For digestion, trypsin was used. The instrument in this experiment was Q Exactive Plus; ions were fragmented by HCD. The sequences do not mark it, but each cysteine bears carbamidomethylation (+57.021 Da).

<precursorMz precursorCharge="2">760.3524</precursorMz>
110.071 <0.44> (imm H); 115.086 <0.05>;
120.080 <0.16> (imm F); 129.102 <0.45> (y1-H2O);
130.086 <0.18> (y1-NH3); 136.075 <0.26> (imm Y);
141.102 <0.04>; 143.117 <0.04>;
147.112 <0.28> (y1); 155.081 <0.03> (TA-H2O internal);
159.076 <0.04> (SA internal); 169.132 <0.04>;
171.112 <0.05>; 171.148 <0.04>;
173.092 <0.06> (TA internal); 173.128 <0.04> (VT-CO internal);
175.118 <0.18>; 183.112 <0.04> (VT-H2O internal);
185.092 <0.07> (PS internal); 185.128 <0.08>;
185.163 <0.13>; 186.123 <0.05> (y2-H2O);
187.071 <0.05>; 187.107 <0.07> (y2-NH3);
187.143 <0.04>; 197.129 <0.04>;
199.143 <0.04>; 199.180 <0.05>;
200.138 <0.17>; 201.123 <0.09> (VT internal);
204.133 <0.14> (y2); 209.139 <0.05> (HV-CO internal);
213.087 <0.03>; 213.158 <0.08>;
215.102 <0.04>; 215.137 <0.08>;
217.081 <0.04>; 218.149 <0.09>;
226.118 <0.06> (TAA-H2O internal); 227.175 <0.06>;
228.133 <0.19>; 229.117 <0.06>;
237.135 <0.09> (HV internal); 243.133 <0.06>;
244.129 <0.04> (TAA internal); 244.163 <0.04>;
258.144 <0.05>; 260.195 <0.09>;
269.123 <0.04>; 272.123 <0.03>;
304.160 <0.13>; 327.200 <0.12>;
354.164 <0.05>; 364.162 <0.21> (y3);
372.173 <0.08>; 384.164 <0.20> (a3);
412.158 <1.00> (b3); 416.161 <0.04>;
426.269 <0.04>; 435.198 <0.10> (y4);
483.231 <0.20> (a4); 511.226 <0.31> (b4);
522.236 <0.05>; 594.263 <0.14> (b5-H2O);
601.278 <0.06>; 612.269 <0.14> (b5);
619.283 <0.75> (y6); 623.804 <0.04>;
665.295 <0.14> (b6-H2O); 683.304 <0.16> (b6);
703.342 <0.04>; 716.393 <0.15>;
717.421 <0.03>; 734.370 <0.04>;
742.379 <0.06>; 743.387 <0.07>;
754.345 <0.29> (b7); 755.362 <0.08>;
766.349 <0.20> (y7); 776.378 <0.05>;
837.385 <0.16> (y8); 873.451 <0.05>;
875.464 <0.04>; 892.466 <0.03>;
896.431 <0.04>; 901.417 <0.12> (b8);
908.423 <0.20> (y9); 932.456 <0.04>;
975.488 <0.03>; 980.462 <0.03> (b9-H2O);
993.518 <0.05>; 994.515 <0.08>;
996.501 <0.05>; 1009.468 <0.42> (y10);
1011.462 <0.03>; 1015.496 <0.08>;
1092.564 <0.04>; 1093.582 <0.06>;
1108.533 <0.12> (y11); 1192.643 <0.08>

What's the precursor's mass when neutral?
1518.690 Da, which is the difference m/z − 1.00728 multiplied by 2.

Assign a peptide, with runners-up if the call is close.
[Gln->pyro-Glu]-QYHVTAAFPSACGK
Chance of being right: 0.99
Alternative assignments: n/a